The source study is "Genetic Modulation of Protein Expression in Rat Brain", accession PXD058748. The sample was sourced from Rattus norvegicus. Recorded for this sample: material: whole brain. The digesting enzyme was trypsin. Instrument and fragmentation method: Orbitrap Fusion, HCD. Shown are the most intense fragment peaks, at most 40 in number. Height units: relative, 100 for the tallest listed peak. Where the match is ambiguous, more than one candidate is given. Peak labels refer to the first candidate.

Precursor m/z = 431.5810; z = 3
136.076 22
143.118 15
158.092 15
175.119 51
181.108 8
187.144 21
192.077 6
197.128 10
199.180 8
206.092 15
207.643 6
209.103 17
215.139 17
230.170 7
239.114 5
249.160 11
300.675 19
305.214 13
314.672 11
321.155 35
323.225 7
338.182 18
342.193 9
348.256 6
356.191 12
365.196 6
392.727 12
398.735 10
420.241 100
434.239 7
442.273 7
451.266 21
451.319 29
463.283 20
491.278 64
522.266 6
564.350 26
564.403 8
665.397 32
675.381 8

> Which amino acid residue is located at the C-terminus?
Arginine (R)

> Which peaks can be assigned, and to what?
136.076: Y immonium
158.092: y1-NH3
175.119: y1
181.108: internal AH-CO
187.144: internal TL-CO
197.128: internal TL-H2O
209.103: internal AH
215.139: internal TL
239.114: internal HT
305.214: whole tag
314.672: b3^2+
321.155: y2-NH3
338.182: y2
356.191: b4-H2O^2+
365.196: b4^2+
392.727: y6-H2O^2+
420.241: b1
434.239: y3-NH3
451.266: y3
463.283: a2
491.278: b2
564.350: y4
665.397: y5

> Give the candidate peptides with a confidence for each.
(tmtpro)-DAHTLIYR, 0.99

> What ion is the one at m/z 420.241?
The peak at m/z 420.241 belongs to b1, i.e. the first residue (D), charge 1+.

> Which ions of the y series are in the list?
y1, y2, y3, y4 and y5.

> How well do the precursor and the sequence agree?
Compared with the calculated m/z (431.5809), the error amounts to +0.2 ppm.